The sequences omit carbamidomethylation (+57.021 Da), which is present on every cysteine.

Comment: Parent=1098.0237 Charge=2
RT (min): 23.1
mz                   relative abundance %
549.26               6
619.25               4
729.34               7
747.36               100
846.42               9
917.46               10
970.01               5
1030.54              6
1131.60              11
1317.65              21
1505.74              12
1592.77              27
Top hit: TTQGSGASSTGETLAVPTEASDK
Reliability: 90%
Formula: C88H147N25O40
Calculated mass: 2194.0237 Da
Precursor error: +4.2 ppm
Neutral mass: 2194.033 Da
Peptide ends: one end was not made by the enzyme
Matched peaks: 747.36 [y(7)], 1592.77 [y(16)], 1317.65 [y(13)], 1505.74 [y(15)], 1131.60 [y(11)], 917.46 [y(9)], 846.42 [y(8)], 729.34 [y(7)-H2O], 1030.54 [y(10)], 549.26 [y(5)]

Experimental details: Source organism: Arabidopsis thaliana. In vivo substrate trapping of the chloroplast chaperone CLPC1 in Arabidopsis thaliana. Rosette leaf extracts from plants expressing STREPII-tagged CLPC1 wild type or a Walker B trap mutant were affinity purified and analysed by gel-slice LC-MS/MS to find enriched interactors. Conditions of this sample: material: rosette leaf, StrepTactin affinity eluate. Cleaved with trypsin. Measurements were performed with Q Exactive as the instrument.